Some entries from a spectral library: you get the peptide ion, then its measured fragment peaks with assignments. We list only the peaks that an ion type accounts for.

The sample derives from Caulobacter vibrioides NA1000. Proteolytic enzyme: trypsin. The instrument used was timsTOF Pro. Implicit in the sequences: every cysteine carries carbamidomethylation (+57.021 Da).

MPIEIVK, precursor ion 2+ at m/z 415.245
mz: 340.188, int: 901 (internal-PIE)
mz: 359.263, int: 297 (y3)
mz: 453.271, int: 352 (internal-PIEI)
mz: 470.291, int: 369 (y4-H2O)
mz: 471.233, int: 70 (b4)
mz: 488.308, int: 946 (y4)
mz: 584.315, int: 129 (b5)
mz: 601.391, int: 984 (y5)
mz: 698.444, int: 999 (y6)
Assignment confidence: near certain, 99%

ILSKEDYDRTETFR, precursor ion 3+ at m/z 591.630
mz: 345.173, int: 13 (internal-SKE)
mz: 396.703, int: 11 (y6-NH3++)
mz: 423.232, int: 20 (y3)
mz: 487.231, int: 15 (y11+++)
mz: 552.281, int: 15 (y4)
mz: 593.264, int: 21 (y9-NH3++)
mz: 601.773, int: 26 (y9++)
mz: 602.274, int: 30 (y9++ iso1)
mz: 611.307, int: 16 (b10++)
mz: 653.322, int: 29 (y5)
mz: 657.293, int: 32 (y10-H2O++)
mz: 686.367, int: 11 (b6)
mz: 809.427, int: 48 (y6)
mz: 1087.515, int: 105 (y8)
mz: 1331.589, int: 173 (y10)
mz: 1459.677, int: 125 (y11)
mz: 1529.695, int: 60 (y12-NH3)
mz: 1546.711, int: 999 (y12)
mz: 1659.795, int: 650 (y13)
mz: 1772.884, int: 772 (precursor)
Assignment confidence: near certain, 99%